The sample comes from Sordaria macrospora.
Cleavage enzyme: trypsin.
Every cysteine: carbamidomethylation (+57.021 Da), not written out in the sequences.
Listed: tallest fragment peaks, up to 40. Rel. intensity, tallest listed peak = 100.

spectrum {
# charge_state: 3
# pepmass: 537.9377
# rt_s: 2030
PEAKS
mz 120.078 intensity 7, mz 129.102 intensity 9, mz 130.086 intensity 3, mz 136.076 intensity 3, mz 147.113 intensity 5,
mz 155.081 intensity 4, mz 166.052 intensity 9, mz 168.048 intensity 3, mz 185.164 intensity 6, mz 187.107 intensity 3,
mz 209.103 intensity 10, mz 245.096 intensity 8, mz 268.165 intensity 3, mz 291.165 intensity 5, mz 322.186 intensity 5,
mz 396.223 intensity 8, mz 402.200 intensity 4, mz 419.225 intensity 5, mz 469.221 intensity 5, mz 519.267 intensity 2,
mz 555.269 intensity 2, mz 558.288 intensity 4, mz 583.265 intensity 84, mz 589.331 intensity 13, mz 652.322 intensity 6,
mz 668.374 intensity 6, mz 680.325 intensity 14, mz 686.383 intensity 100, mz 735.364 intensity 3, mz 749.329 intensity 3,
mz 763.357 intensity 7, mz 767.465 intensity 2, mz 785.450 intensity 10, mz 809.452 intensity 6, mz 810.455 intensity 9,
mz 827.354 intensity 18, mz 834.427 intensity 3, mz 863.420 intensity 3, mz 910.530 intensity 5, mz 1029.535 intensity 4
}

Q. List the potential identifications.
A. AHIM(ox)NPM(ox)VPGLQGSK (confident)

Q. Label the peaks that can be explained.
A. y1-H2O+ (129.102); y1-NH3+ (130.086); y1+ (147.113); internal PG (155.081); b2+ (209.103); internal PM(ox) (245.096); internal PGL (268.165); y3+ (291.165); b3+ (322.186); internal PGLQ (396.223); y4-NH3+ (402.200); y4+ (419.225); b4+ (469.221); b5-CH4SO+ (519.267); a5+ (555.269); b5+ (583.265); y6+ (589.331); b12-H2O++ (652.322); y7-H2O+ (668.374); b6+ (680.325); y7+ (686.383); b7-CH4SO+ (763.357); y8+ (785.450); b7+ (827.354); y10+ (1029.535)

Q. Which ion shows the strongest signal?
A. m/z 686.383 is assigned as y7+, that is, the last 7 residues (PGLQGSK), charge 1+.